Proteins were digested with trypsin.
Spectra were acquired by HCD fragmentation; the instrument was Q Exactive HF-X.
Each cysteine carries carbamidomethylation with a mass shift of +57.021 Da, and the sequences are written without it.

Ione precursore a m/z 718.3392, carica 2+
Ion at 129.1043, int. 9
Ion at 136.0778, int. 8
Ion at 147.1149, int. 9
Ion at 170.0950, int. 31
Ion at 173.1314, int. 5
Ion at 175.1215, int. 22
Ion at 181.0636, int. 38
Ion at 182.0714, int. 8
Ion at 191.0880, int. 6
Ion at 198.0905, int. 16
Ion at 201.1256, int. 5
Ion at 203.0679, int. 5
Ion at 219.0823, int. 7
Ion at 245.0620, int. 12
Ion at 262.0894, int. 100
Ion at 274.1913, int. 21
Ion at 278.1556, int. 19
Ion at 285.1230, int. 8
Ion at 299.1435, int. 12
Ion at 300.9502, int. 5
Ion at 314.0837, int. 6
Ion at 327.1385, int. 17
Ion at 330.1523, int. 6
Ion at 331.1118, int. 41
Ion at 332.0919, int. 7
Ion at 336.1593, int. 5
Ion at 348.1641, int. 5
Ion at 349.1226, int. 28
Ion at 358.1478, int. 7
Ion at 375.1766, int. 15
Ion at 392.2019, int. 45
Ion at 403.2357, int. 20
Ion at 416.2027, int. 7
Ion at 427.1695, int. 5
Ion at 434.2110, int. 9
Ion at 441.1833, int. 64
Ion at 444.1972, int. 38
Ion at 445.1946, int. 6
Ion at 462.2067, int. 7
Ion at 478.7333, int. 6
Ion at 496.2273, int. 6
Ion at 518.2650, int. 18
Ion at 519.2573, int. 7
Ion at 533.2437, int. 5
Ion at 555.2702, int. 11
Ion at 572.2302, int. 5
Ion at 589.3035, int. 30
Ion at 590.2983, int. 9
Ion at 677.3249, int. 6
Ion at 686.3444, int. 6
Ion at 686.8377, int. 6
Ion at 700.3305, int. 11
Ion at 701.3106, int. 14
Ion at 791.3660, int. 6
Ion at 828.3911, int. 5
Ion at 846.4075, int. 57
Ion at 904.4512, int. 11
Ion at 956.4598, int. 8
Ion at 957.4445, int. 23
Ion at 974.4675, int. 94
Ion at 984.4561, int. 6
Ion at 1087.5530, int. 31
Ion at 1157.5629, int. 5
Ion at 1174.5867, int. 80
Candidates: {"NM(+15.99)SIQEQADEVR": "99%"}
PTMs: oxidation on M2 | Formula: C56H94N18O24S | Mass error: +16.0 ppm | Backbone bonds with an ion: 9 of 11 | Order taken from the database: N1-M2, E6-Q7
Peak assignments:
* 173.13 = int(SI-CO)
* 175.12 = y1
* 198.09 = b2-CH4SO
* 201.13 = int(SI)
* 245.06 = b2-NH3
* 262.09 = b2
* 274.19 = y2
* 285.12 = b3-CH4SO
* 330.15 = int(M(+15.99)SI-H2O)
* 331.11 = b3-H2O
* 332.09 = b3-NH3
* 348.16 = int(M(+15.99)SI)
* 349.12 = b3
* 403.24 = y3
* 434.21 = a4
* 444.20 = b4-H2O
* 462.21 = b4
* 478.73 = y8-H2O²⁺
* 518.27 = y4
* 589.30 = y5
* 700.33 = y6-NH3
* 828.39 = y7-H2O
* 846.41 = y7
* 956.46 = y8-H2O
* 957.44 = y8-NH3
* 974.47 = y8
* 1087.55 = y9
* 1157.56 = y10-NH3
* 1174.59 = y10